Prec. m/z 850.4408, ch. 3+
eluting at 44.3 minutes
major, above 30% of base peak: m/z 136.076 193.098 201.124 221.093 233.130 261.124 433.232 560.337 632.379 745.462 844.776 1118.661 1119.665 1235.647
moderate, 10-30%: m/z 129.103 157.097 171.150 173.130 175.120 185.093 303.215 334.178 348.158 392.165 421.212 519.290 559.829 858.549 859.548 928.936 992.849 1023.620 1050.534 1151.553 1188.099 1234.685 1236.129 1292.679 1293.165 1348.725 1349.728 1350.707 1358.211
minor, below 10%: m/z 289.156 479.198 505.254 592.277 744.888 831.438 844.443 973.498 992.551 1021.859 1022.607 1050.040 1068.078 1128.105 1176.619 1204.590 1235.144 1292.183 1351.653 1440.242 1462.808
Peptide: REEFGQLINQILQDREELYR (confidence 90%)
Modifications: none | Molecular formula: C111H177N33O36 | Calculated monoisotopic mass: 2548.3034 Da | Precursor mass error: -1.1 ppm | Bonds covered: 5 of 19 | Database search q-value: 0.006 | From protein: Histidinol-phosphate aminotransferase (hisC, A0A1M6IUU5) | Residues: 263-282 | Neutral mass: 2548.301 Da | Stretches of unproven order: R1-E3, F4-I8, N9-D14, R15-E17, L18-Y19
Annotated peaks: 175.120 -> y1 +R; 433.232 -> y6^2; 1068.078 -> y17^2; 973.498 -> b8; 1050.040 -> b17^2; 1188.099 -> b19^2 +LY; 1204.590 -> y9-NH3; 844.443 -> precursor-H2O^3; 844.776 -> precursor-NH3^3; 136.076 -> imm(Y); 1050.534 -> b17^2 iso1

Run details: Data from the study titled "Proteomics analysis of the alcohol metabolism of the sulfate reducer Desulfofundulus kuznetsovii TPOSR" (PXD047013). The sample derives from Desulfofundulus sp. TPOSR. Sample details: strain: TPOSR (DSM 110707); genome: GCF_011393055.1; material: cells; treatment: lactate (20 mM) as electron donor; time: mid-exponential phase. Cleaved with trypsin. Run on Orbitrap Exploris 480, fragmented with HCD.